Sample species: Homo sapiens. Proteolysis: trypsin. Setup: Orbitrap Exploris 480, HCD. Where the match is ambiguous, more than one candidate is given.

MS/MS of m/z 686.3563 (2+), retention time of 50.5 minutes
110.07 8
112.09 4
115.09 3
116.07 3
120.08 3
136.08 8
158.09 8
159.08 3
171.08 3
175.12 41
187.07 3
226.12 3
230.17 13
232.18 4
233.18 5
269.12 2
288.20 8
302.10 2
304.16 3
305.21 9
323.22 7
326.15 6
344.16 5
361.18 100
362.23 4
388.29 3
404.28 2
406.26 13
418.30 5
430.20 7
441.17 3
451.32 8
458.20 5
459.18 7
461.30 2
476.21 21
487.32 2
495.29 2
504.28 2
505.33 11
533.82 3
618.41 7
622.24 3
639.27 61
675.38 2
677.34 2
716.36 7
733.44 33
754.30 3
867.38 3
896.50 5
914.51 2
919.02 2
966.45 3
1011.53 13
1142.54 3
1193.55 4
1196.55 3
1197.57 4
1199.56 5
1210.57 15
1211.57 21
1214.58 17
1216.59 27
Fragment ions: 175.12 [y1 +R], 304.16 [y2 +E], 361.18 [y3 +G], 476.21 [y4 +N[Deamidated]], 639.27 [y5 +Y], 754.30 [y6 +D], 867.38 [y7 +I], 966.45 [y8 +V], 406.26 [b1 +[TMTpro]-T], 505.33 [b2 +V], 618.41 [b3 +I], 733.44 [b4 +D], 896.50 [b5 +Y], 1011.53 [b6 +N[Deamidated]], 158.09 [y1-NH3], 344.16 [y3-NH3], 458.20 [y4-H2O], 459.18 [y4-NH3], 622.24 [y5-NH3], 487.32 [b2-H2O], 159.08 [int(GE-CO)], 187.07 [int(GE)], 302.10 [int(N[Deamidated]GE)], 112.09 [imm. R-NH3], 136.08 [imm. Y], 305.21 [cleaved tag]
First choice: [TMTpro]-TVIDYN[Deamidated]GER (0.99)
Mods: a TMTpro tag on the N-terminus and deamidation on N6
Theoretical neutral mass: 1370.7002 Da
Mass error: -1.6 ppm
Share of listed intensity explained: 63%
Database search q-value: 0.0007
Observed mass: 1370.698 Da
Residues the ladder does not order: none